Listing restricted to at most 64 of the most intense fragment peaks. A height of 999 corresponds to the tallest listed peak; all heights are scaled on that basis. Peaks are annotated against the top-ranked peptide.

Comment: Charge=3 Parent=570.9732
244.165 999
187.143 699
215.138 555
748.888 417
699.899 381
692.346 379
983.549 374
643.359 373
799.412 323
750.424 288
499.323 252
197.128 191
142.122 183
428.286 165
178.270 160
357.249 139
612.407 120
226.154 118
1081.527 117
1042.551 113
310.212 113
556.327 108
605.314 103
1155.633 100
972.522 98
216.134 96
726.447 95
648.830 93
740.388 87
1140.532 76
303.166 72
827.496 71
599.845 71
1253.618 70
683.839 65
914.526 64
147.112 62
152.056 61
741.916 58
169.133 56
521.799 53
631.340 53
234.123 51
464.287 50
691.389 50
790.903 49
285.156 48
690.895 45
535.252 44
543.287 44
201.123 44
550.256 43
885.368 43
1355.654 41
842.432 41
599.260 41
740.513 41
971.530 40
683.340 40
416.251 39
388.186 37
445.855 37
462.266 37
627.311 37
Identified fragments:
147.112: y1
244.165: y2
357.249: y3
428.286: y4
499.323: y5
612.407: y6
726.447: y7
827.496: y8
914.526: y9
1081.527: y10
605.314: y11 2+
648.830: y12 2+
692.346: y13 2+
748.888: y14 2+
799.412: y15 2+
215.138: b2
550.256: b10 2+
226.154: y2-H2O
983.549: y10-H3PO4
556.327: y11-H3PO4 2+
599.845: y12-H3PO4 2+
643.359: y13-H3PO4 2+
683.340: y13-H2O 2+
683.839: y13-NH3 2+
699.899: y14-H3PO4 2+
750.424: y15-H3PO4 2+
790.903: y15-NH3 2+
197.128: b2-H2O
310.212: b3-H2O
187.143: a2
201.123: int. IS
216.134: int. SK
285.156: int. SSK-H2O
303.166: int. SSK
416.251: int. ISSK
Top candidate: ITISSKS[Phospho]STNLAALPK (confidence 0.70); or ITISSKSS[Phospho]TNLAALPK (confidence 0.25)
Positional isomers that this scan does not fully resolve.

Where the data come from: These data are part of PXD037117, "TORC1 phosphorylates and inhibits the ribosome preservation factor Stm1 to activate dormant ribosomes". Species listed for the study: Saccharomyces cerevisiae and Homo sapiens. Sample conditions: extract: phosphopeptides (Fe(III)-IMAC enrichment). Note that the instrument was Orbitrap Fusion Lumos.